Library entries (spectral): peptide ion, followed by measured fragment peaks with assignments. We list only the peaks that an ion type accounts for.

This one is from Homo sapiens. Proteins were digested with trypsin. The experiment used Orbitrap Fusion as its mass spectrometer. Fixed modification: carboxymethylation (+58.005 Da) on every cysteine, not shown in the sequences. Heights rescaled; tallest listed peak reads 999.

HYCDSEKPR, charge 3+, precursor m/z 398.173
m/z: 110.071 rel_int: 999 ann: H immonium
m/z: 136.076 rel_int: 551 ann: Y immonium
m/z: 158.092 rel_int: 112 ann: y1-NH3
m/z: 175.119 rel_int: 651 ann: y1
m/z: 255.147 rel_int: 114 ann: y2-NH3
m/z: 272.172 rel_int: 555 ann: y2
m/z: 273.135 rel_int: 180 ann: a2
m/z: 301.130 rel_int: 305 ann: b2
m/z: 400.268 rel_int: 240 ann: y3
m/z: 577.172 rel_int: 123 ann: b4
m/z: 616.346 rel_int: 88 ann: y5
m/z: 714.339 rel_int: 88 ann: y6-NH3
m/z: 731.365 rel_int: 129 ann: y6
Confidence in the match: confident

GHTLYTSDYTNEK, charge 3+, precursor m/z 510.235
m/z: 110.071 rel_int: 132 ann: H immonium
m/z: 129.102 rel_int: 363 ann: y1-H2O
m/z: 130.086 rel_int: 154 ann: y1-NH3
m/z: 136.076 rel_int: 999 ann: Y immonium
m/z: 147.113 rel_int: 190 ann: y1
m/z: 195.088 rel_int: 240 ann: b2
m/z: 216.098 rel_int: 133 ann: int TN
m/z: 237.125 rel_int: 71 ann: y4-H2O^2+
m/z: 244.093 rel_int: 117 ann: int NE
m/z: 258.146 rel_int: 114 ann: y2-H2O
m/z: 278.125 rel_int: 175 ann: b3-H2O
m/z: 296.136 rel_int: 278 ann: b3
m/z: 373.175 rel_int: 72 ann: y3-NH3
m/z: 390.201 rel_int: 173 ann: y3
m/z: 391.209 rel_int: 316 ann: b4-H2O
m/z: 409.222 rel_int: 278 ann: b4
m/z: 429.196 rel_int: 78 ann: b8-H2O^2+
m/z: 491.249 rel_int: 538 ann: y4
m/z: 554.274 rel_int: 175 ann: b5-H2O
m/z: 572.287 rel_int: 295 ann: b5
m/z: 654.313 rel_int: 581 ann: y5
m/z: 673.339 rel_int: 86 ann: b6
m/z: 742.352 rel_int: 73 ann: b7-H2O
m/z: 751.337 rel_int: 78 ann: y6-H2O
m/z: 769.341 rel_int: 449 ann: y6
m/z: 856.375 rel_int: 380 ann: y7
m/z: 875.397 rel_int: 99 ann: b8
Confidence in the match: confident

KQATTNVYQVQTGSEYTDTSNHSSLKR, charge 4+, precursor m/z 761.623
m/z: 136.076 rel_int: 718 ann: Y immonium
m/z: 175.119 rel_int: 186 ann: y1
m/z: 228.136 rel_int: 108 ann: int QV
m/z: 292.132 rel_int: 273 ann: int YQ
m/z: 453.743 rel_int: 84 ann: b8^2+
m/z: 515.284 rel_int: 121 ann: y9^2+
m/z: 517.771 rel_int: 123 ann: b9^2+
m/z: 518.275 rel_int: 124 ann: b9^2+ isotope
m/z: 567.308 rel_int: 120 ann: b10^2+
m/z: 590.370 rel_int: 195 ann: y5
m/z: 623.316 rel_int: 146 ann: y11^2+
m/z: 627.315 rel_int: 89 ann: b6-NH3
m/z: 644.341 rel_int: 332 ann: b6
m/z: 704.854 rel_int: 425 ann: y12^2+
m/z: 725.414 rel_int: 102 ann: b7-H2O
m/z: 726.399 rel_int: 83 ann: b7-NH3
m/z: 727.423 rel_int: 131 ann: y6
m/z: 743.416 rel_int: 999 ann: b7
m/z: 769.377 rel_int: 174 ann: y13^2+
m/z: 812.897 rel_int: 220 ann: y14^2+
m/z: 813.393 rel_int: 270 ann: y14^2+ isotope
m/z: 832.895 rel_int: 150 ann: y15-NH3^2+
m/z: 841.409 rel_int: 686 ann: y15^2+
m/z: 841.907 rel_int: 797 ann: y15^2+ isotope
m/z: 882.920 rel_int: 104 ann: y16-H2O^2+
m/z: 883.425 rel_int: 275 ann: y16-NH3^2+
m/z: 891.931 rel_int: 939 ann: y16^2+
m/z: 906.480 rel_int: 371 ann: b8
m/z: 928.506 rel_int: 101 ann: y8
m/z: 946.957 rel_int: 221 ann: y17-H2O^2+
m/z: 947.452 rel_int: 636 ann: y17-NH3^2+
m/z: 955.956 rel_int: 290 ann: y17^2+
m/z: 956.465 rel_int: 522 ann: y17^2+ isotope
m/z: 996.993 rel_int: 181 ann: y18-NH3^2+
m/z: 1005.492 rel_int: 396 ann: y18^2+
m/z: 1029.558 rel_int: 191 ann: y9
m/z: 1034.551 rel_int: 401 ann: b9
m/z: 1069.535 rel_int: 112 ann: y19^2+
m/z: 1133.615 rel_int: 176 ann: b10
m/z: 1144.585 rel_int: 181 ann: y10
m/z: 1245.626 rel_int: 109 ann: y11
Confidence in the match: confident